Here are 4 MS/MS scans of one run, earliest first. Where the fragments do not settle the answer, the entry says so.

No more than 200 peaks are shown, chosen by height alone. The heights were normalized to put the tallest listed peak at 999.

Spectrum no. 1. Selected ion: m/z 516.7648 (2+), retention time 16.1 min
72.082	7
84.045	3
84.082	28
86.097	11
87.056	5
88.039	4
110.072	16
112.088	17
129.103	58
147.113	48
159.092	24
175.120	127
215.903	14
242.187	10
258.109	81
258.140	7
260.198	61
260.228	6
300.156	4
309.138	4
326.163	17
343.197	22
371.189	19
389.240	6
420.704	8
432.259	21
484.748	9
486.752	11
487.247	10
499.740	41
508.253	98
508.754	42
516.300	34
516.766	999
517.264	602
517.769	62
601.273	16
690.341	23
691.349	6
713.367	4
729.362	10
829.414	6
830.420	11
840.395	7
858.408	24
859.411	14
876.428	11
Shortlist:
1. WREEKER (prob. 80%)
Peak annotations:
| m/z | ion |
|---|---|
| 175.120 | y1 |
| 432.259 | y3 |
| 690.341 | y5 |
| 601.273 | b4 |
| 729.362 | b5 |
| 858.408 | b6 |
| 829.414 | y6-NH3 |
| 326.163 | b2-NH3 |
| 840.395 | b6-H2O |
| 420.704 | b6-H2O++ |
| 830.420 | a6 |
| 508.253 | precursor-NH3++ |
| 516.766 | precursor++ |
| 84.045 | imm E-H2O |
| 84.082 | imm K-NH3 |
| 112.088 | imm R-NH3 |
| 159.092 | imm W |
| 508.754 | precursor-NH3++ 13C |
| 517.264 | precursor++ 13C |
| 517.769 | precursor++ 13C2 |
| 691.349 | y5 13C |
| 859.411 | b6 13C |

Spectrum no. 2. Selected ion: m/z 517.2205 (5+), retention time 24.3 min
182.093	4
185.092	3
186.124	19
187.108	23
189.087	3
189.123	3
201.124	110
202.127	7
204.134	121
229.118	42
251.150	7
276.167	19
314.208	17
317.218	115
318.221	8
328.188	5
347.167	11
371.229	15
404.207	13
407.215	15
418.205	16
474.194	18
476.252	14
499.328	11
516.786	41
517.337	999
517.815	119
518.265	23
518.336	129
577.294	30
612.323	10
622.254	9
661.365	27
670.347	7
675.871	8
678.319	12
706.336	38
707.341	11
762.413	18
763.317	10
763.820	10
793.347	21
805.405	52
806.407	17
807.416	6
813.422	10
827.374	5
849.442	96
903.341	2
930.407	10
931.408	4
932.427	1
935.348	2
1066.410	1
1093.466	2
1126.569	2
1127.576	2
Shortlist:
1. GTRGSQMDSHSSGSNYHDSWETR (prob. 90%)
Mods: none; Intensity explained: 4%; Protein match: Zinc finger CCCH domain-containing protein 13 (Zc3h13, E9Q784)
Peak annotations:
| m/z | ion |
|---|---|
| 276.167 | y2 |
| 678.319 | y5 |
| 793.347 | y6 |
| 930.407 | y7 |
| 1093.466 | y8 |
| 763.317 | y13++ |
| 622.254 | y16+++ |
| 763.820 | y13++ 13C |
| 931.408 | y7 13C |

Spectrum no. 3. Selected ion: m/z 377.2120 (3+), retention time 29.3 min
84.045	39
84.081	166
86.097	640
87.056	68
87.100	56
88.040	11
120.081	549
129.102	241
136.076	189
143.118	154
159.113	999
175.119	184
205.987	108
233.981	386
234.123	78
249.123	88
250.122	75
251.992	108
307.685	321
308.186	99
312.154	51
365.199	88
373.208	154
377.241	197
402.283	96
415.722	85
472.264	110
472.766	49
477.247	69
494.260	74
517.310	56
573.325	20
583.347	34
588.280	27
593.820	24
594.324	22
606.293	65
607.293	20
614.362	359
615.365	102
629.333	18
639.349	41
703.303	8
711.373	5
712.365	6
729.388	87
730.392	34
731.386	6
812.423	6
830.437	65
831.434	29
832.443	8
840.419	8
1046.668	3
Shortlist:
1. SVLTDPDKVR (prob. 99%)
Mods: none; Intensity explained: 56%; Protein match: Lysine-specific demethylase 3A (Kdm3a, Q6PCM1)
Peak annotations:
| m/z | ion |
|---|---|
| 175.119 | y1 |
| 402.283 | y3 |
| 517.310 | y4 |
| 614.362 | y5 |
| 307.685 | y5++ |
| 729.388 | y6 |
| 365.199 | y6++ |
| 830.437 | y7 |
| 415.722 | y7++ |
| 472.264 | y8++ |
| 711.373 | y6-H2O |
| 712.365 | y6-NH3 |
| 812.423 | y7-H2O |
| 159.113 | a2 |
| 84.081 | imm K-NH3 |
| 86.097 | imm L/I |
| 88.040 | imm D |
| 87.100 | imm L/I 13C |
| 308.186 | y5++ 13C |
| 472.766 | y8++ 13C |
| 615.365 | y5 13C |
| 730.392 | y6 13C |
| 831.434 | y7 13C |
| 832.443 | y7 13C2 |

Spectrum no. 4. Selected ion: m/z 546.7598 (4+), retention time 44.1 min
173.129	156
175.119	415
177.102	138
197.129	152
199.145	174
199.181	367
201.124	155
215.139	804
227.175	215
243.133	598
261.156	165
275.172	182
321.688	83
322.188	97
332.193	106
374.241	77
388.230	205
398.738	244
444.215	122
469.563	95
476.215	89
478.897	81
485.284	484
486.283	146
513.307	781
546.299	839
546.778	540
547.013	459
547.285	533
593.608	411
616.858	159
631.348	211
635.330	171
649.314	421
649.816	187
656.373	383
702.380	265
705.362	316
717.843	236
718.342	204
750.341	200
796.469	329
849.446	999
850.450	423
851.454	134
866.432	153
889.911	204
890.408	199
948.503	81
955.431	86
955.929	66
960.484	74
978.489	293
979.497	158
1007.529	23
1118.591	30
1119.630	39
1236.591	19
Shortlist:
1. (-17.03)-QEELRRMEELHSQEMQK (prob. 90%)
Mods: cyclisation to pyroglutamate on the N-terminus; Intensity explained: 15%; Protein match: Splicing factor, proline- and glutamine-rich (Sfpq, Q8VIJ6)
Peak annotations:
| m/z | ion |
|---|---|
| 275.172 | y2 |
| 750.341 | y6 |
| 649.314 | b10++ |
| 717.843 | b11++ |
| 478.897 | b11+++ |
| 889.911 | b14++ |
| 593.608 | b14+++ |
| 955.431 | b15++ |
| 649.816 | b10++ 13C |
| 890.408 | b14++ 13C |
| 955.929 | b15++ 13C |
Looks chimeric with: IEFAEQINK, 2+, precursor 546.29. Ions: b2 243.133, y2 261.156, y3 374.241, y6 702.380, b6 718.342, y7 849.446, y8 978.489

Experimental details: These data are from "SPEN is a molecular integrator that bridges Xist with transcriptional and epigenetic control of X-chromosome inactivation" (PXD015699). The sample material stems from Mus musculus. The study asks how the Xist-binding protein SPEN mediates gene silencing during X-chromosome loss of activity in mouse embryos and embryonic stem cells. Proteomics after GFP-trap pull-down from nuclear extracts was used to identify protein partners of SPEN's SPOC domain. The sample: material: nuclear extract; extract: GFP-trap immunoprecipitate. The proteins underwent trypsin digestion. The instrument was Q Exactive HF-X, and the fragmentation method was HCD.